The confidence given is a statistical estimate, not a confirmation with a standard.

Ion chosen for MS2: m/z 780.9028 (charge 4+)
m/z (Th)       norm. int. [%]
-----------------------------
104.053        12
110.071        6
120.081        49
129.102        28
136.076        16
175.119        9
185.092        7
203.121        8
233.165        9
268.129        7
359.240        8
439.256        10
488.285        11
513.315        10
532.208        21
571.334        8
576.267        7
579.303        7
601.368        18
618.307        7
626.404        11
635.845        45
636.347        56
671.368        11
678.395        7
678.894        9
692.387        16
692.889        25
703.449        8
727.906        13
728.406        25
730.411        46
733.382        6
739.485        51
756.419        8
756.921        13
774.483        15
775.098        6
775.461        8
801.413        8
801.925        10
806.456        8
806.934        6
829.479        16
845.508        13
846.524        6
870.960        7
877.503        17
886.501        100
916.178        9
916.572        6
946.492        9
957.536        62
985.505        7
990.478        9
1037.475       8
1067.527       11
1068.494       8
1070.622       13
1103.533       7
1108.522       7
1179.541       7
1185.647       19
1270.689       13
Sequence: [Gln->pyro-Glu]-QSVASMHEIAAALDKVTDEPGAAAAVETVKK, fairly confident
Formula: C134H222N36O47S; Monoisotopic mass: 3119.5809 Da; Precursor mass error: +0.4 ppm; Share of listed intensity explained: 25%; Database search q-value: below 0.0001; Protein: Uncharacterized protein (Amuc_0793, B2UQ92); Position in protein: 32-62; Taxon: Akkermansia muciniphila; Observed mass: 3119.582 Da
Peak assignments: 703.449 = y6, 774.483 = y7, 845.508 = y8, 571.334 = y12 2+, 1270.689 = y13, 635.845 = y13 2+, 1037.475 = b10, 1108.522 = b11, 1179.541 = b12, 579.303 = b17 3+, 990.478 = b19 2+, 1067.527 = b21 2+, 129.102 = y1-H2O, 104.053 = immonium M, 110.071 = immonium H, 636.347 = y13 2+ isotope
Probably co-isolated: KRLDIIPSTMDLAGVEIELAR [z=3] - 175.119 = y1, 359.240 = y3, 488.285 = y4, 513.315 = b4, 601.368 = y5, 626.404 = b5, 730.411 = y6, 739.485 = b6, 829.479 = y7, 886.501 = y8, 957.536 = y9, 1070.622 = y10, 1185.647 = y11

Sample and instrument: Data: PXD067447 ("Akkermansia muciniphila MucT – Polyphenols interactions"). Sample origin: Akkermansia muciniphila ATCC BAA-835. The sample: strain: MucT (ATCC BAA-835); material: cells; medium: basal medium; treatment: vehicle control; time: 21 h. For digestion, trypsin was used. Instrument and fragmentation method: Orbitrap Exploris 480, HCD.